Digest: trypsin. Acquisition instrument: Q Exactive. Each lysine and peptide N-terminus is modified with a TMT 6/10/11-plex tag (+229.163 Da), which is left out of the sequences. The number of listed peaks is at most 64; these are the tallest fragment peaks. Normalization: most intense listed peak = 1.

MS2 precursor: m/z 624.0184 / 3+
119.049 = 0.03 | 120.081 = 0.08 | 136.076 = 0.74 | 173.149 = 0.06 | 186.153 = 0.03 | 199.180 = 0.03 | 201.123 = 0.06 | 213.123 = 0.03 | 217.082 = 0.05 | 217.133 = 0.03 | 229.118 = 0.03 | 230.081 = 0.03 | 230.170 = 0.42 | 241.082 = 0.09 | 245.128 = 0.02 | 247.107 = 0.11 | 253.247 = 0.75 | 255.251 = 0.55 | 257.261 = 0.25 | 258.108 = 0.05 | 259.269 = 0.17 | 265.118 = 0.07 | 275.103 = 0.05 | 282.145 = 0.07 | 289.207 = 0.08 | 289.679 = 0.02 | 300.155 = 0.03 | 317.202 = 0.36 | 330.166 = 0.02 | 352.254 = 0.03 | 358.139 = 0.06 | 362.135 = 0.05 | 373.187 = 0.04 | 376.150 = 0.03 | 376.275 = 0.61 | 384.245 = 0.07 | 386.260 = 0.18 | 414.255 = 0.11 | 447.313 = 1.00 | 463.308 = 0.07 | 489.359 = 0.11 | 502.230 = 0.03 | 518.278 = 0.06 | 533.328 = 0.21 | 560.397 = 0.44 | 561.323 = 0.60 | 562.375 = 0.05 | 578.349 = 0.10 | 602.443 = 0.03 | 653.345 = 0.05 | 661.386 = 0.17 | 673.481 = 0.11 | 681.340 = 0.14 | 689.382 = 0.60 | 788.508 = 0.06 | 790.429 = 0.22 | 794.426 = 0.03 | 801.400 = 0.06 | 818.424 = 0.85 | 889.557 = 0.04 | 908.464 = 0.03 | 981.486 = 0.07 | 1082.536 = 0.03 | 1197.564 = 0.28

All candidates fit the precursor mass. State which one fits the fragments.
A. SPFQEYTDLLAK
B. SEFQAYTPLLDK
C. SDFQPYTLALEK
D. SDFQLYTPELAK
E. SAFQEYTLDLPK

Option A: SPFQEYTDLLAK. Ion matches (b and y): 14 for A, 2 for B, 2 for C, 4 for D and 2 for E.

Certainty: very high
Marked peaks: 120.081 Imm-F, 136.076 Imm-Y, 201.123 int(DL-CO), 217.082 int(TD), 217.133 int(PF-CO), 229.118 int(DL), 230.170 intact tag, 245.128 int(PF), 247.107 int(YT-H2O), 258.108 int(QE), 265.118 int(YT), 289.207 a1, 317.202 b1, 330.166 int(TDL), 373.187 int(PFQ), 376.275 y1, 386.260 a2, 414.255 b2, 447.313 y2, 502.230 int(PFQE), 533.328 a3, 560.397 y3, 561.323 b3, 661.386 a4, 673.481 y4, 689.382 b4, 788.508 y5, 790.429 a5, 801.400 b5-NH3, 818.424 b5, 889.557 y6, 981.486 b6, 1082.536 b7, 1197.564 b8